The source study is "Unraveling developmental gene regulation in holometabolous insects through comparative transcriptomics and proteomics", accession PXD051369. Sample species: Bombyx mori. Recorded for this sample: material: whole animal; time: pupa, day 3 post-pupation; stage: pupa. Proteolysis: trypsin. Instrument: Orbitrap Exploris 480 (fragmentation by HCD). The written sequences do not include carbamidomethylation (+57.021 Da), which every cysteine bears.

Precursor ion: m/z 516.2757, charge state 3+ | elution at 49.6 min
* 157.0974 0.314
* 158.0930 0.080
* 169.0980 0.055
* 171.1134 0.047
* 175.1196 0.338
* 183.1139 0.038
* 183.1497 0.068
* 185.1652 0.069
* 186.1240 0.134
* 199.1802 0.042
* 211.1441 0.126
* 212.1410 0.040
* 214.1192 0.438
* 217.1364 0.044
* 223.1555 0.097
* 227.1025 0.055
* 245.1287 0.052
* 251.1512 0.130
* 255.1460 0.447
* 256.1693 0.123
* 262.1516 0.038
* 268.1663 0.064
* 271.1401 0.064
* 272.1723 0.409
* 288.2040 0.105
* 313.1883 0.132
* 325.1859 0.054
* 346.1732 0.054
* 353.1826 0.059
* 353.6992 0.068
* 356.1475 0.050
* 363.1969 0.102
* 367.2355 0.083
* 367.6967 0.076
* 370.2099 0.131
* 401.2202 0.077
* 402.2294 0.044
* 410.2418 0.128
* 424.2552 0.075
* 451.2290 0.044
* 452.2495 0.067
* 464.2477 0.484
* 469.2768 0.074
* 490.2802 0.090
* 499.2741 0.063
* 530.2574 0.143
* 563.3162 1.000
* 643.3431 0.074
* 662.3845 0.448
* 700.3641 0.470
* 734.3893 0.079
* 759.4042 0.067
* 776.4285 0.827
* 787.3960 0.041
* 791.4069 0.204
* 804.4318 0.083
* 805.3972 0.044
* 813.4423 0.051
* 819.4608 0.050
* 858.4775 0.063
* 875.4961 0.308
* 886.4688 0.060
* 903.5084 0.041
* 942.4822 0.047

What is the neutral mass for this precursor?
1545.805 Da; that is (m/z − 1.00728) times 3.

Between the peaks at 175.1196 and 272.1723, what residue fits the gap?
Gap of 97.0527 observed, consistent with residue mass 97.0528 for proline (P).

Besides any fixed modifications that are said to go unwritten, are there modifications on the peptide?
No, none to report.

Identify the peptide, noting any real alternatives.
HIKPEEIGLEEPR
Confidence: fairly high, 90%
Also possible: nothing close

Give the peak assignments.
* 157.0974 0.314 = none
* 158.0930 0.080 = y1-NH3
* 169.0980 0.055 = none
* 171.1134 0.047 = none
* 175.1196 0.338 = y1
* 183.1139 0.038 = none
* 183.1497 0.068 = none
* 185.1652 0.069 = none
* 186.1240 0.134 = none
* 199.1802 0.042 = none
* 211.1441 0.126 = none
* 212.1410 0.040 = none
* 214.1192 0.438 = none
* 217.1364 0.044 = none
* 223.1555 0.097 = a2
* 227.1025 0.055 = none
* 245.1287 0.052 = none
* 251.1512 0.130 = b2
* 255.1460 0.447 = y2-NH3
* 256.1693 0.123 = none
* 262.1516 0.038 = none
* 268.1663 0.064 = none
* 271.1401 0.064 = none
* 272.1723 0.409 = y2
* 288.2040 0.105 = none
* 313.1883 0.132 = none
* 325.1859 0.054 = none
* 346.1732 0.054 = none
* 353.1826 0.059 = none
* 353.6992 0.068 = none
* 356.1475 0.050 = int(PEE)
* 363.1969 0.102 = none
* 367.2355 0.083 = none
* 367.6967 0.076 = b6^2+
* 370.2099 0.131 = none
* 401.2202 0.077 = y3
* 402.2294 0.044 = none
* 410.2418 0.128 = none
* 424.2552 0.075 = none
* 451.2290 0.044 = none
* 452.2495 0.067 = none
* 464.2477 0.484 = none
* 469.2768 0.074 = none
* 490.2802 0.090 = none
* 499.2741 0.063 = none
* 530.2574 0.143 = y4
* 563.3162 1.000 = none
* 643.3431 0.074 = y5
* 662.3845 0.448 = none
* 700.3641 0.470 = y6
* 734.3893 0.079 = b6
* 759.4042 0.067 = none
* 776.4285 0.827 = none
* 787.3960 0.041 = none
* 791.4069 0.204 = none
* 804.4318 0.083 = none
* 805.3972 0.044 = none
* 813.4423 0.051 = y7
* 819.4608 0.050 = none
* 858.4775 0.063 = none
* 875.4961 0.308 = none
* 886.4688 0.060 = none
* 903.5084 0.041 = none
* 942.4822 0.047 = none
Further peaks fit a co-eluting peptide: GVVNVVTTSR (2+, m/z 516.30): b2 157.0974, y2 262.1516, y3 363.1969, b4 370.2099, y4 464.2477, b5 469.2768, y5 563.3162, y6 662.3845, y7 776.4285, y8 875.4961